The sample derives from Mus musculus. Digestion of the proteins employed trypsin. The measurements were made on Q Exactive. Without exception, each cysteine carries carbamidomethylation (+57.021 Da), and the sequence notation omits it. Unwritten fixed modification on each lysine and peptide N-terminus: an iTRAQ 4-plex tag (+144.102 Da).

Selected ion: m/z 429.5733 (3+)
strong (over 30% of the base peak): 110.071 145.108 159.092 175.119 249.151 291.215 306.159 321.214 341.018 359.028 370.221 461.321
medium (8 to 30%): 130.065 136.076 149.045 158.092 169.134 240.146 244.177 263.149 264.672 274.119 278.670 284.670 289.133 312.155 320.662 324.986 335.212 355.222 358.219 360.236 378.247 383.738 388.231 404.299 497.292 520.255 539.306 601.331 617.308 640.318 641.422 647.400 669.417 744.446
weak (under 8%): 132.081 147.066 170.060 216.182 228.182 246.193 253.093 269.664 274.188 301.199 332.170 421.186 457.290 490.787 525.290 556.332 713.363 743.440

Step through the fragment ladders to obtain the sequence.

With a charge of 3+, the precursor at m/z 429.5733 amounts to 1285.698 Da as a neutral molecule.

y-ion ladder, read starting at the C-terminus, from H2O plus a proton (19.018):
y1 291.215: +272.197 = K(+144.10)
y2 404.299: +113.084 = L/I
y3 461.321: +57.022 = G
y4 647.400: +186.079 = W
Gap from the last y ion to MH+: 639.31 = an unread stretch

Stepping through the b ions from the N-terminus, beginning from a proton (1.007):
b1 244.177: +243.170 = V with the terminal +144.10
b2 301.199: +57.022 = G
b3 388.231: +87.032 = S
b4 525.290: +137.059 = H
b5 640.318: +115.028 = D

VGSHDWGLK matches; calculated mass 1285.702 Da. Caveat: nothing in these steps tells L from I.

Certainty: almost certain
Fragment ions: 110.071 -> imm H; 145.108 -> tag ion; 159.092 -> imm W; 216.182 -> a1; 244.177 -> b1; 263.149 -> b4(2+); 274.188 -> y1-NH3; 291.215 -> y1; 301.199 -> b2; 320.662 -> b5(2+); 360.236 -> a3; 370.221 -> b3-H2O; 388.231 -> b3; 404.299 -> y2; 461.321 -> y3; 497.292 -> a4; 525.290 -> b4; 640.318 -> b5; 647.400 -> y4